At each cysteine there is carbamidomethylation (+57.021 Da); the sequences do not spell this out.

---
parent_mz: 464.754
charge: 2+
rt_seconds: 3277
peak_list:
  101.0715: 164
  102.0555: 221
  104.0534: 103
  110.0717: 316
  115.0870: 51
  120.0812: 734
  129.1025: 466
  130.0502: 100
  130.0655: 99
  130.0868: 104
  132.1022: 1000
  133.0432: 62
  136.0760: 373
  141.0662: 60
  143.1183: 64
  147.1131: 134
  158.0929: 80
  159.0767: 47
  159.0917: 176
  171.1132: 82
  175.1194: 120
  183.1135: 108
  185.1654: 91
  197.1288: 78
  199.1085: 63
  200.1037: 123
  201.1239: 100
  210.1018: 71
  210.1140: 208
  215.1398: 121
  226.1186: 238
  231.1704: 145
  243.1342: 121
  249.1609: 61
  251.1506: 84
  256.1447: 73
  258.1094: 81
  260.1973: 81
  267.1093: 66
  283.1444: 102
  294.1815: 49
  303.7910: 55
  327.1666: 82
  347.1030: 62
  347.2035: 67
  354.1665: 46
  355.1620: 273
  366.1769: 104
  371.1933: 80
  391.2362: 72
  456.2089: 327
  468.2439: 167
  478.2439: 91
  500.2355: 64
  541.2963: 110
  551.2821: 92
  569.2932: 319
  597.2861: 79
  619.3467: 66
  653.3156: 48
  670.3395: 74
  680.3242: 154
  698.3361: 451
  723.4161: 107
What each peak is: y1 +L 132.1022 | y2 +V 231.1704 | b2 +TP 199.1085 | b3 +Q 327.1666 | b4 +E 456.2089 | b5 +L 569.2932 | b6 +E 698.3361 | b5-18 551.2821 | b6-18 680.3242 | a2 171.1132 | a5 541.2963 | a6 670.3395 | internal-PQE 355.1620 | internal-QEL 371.1933 | internal-PQEL 468.2439 | internal-QELE 500.2355 | internal-PQELE 597.2861 | immonium Q 101.0715 | immonium E 102.0555
Peptide: TPQELEVL
Estimated probability: 99%
Modified residues: none
Elemental formula: C41H69N9O15
Explained intensity: 41%
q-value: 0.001
From protein: Xaa-Pro dipeptidase (LOC116293104, A0A6P8HKP6)
Location: 187-194
Neutral mass: 927.493 Da

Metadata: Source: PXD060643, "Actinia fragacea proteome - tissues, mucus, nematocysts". This sample is of Actinia fragacea origin. For digestion, trypsin was used. MS instrument: Q Exactive HF | fragmentation: HCD.